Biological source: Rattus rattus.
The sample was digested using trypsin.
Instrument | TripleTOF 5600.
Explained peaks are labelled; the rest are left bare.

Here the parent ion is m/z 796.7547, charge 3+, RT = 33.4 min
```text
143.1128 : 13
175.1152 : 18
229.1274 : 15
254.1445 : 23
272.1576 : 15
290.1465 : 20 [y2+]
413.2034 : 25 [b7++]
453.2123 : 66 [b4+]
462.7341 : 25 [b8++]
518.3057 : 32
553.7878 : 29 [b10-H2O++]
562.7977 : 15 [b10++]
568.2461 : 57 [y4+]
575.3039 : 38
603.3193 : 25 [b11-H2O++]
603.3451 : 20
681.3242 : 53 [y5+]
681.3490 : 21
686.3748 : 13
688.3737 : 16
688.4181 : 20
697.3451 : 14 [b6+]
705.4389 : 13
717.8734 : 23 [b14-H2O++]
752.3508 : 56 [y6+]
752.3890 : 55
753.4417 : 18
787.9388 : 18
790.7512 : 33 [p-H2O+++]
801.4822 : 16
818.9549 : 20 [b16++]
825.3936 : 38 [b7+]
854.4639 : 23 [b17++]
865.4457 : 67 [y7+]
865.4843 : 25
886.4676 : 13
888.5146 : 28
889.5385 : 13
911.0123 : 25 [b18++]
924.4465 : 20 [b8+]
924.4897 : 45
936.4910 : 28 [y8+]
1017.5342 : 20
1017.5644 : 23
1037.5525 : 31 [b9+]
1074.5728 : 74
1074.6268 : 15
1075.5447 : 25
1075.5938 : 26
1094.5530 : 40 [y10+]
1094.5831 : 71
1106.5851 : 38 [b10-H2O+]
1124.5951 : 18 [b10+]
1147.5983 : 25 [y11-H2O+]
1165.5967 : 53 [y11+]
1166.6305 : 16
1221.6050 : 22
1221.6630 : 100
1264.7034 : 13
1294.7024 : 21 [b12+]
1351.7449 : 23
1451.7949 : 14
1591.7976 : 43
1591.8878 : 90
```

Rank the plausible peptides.
#1 DHSLPFQVISVAGTAIALDYDR | 0.99

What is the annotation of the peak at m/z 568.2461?
What appears at m/z 568.2461 is y4+, namely the last 4 residues (DYDR), charge 1+.

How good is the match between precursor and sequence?
Since the calculated m/z is 796.7447, the error works out to +12.6 ppm.

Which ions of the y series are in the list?
y2, y4, y5, y6, y7, y8, y10 and y11.